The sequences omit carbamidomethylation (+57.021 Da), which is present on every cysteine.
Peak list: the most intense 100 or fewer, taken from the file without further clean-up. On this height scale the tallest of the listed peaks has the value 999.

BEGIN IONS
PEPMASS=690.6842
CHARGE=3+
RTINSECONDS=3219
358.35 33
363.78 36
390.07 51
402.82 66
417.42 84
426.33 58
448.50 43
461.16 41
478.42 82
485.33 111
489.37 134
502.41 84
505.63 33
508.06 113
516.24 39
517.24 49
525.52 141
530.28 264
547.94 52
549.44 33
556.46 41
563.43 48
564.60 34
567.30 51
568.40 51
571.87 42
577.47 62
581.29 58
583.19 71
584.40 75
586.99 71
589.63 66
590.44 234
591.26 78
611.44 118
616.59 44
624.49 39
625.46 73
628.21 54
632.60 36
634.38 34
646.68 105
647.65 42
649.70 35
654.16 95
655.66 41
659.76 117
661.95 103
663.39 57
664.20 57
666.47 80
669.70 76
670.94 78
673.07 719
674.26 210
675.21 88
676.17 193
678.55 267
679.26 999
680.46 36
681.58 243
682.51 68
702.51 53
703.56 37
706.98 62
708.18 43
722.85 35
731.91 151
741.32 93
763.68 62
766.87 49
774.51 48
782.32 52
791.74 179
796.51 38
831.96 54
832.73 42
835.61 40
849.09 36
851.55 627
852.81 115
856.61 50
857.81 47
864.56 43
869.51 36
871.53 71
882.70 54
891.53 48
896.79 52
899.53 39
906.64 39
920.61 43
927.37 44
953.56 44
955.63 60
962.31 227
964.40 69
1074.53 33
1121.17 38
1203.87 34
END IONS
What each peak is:
* 489.37 = y5
* 525.52 = y11++
* 590.44 = y6 or b11++
* 611.44 = y13++
* 731.91 = b14-H2O++
* 741.32 = y15++ or b14++
* 791.74 = b15++
* 891.53 = y9
* 962.31 = b19++ or y19-H2O++
First choice: QPFSEIFATGTSTLTVDGAK, 99%
Mods: none
Calculated mass: 2069.0317 Da
Mass error: -0.4 ppm
Matched intensity: 14%
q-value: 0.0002
Observed mass: 2069.031 Da
Order not shown by the fragments: Q1-F7, A8-T9, G10-T11, S12-T15, V16-K20

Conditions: Biological source: Verticillium longisporum. The sample: strain: Vl43; material: culture supernatant (exoproteome); medium: simulated xylem medium; time: 4 days in test medium after 4 days pre-culture. The proteins were cleaved with trypsin. Spectra were recorded on LTQ Orbitrap Velos using CID fragmentation. Expect fragment mass errors of up to 0.5 m/z.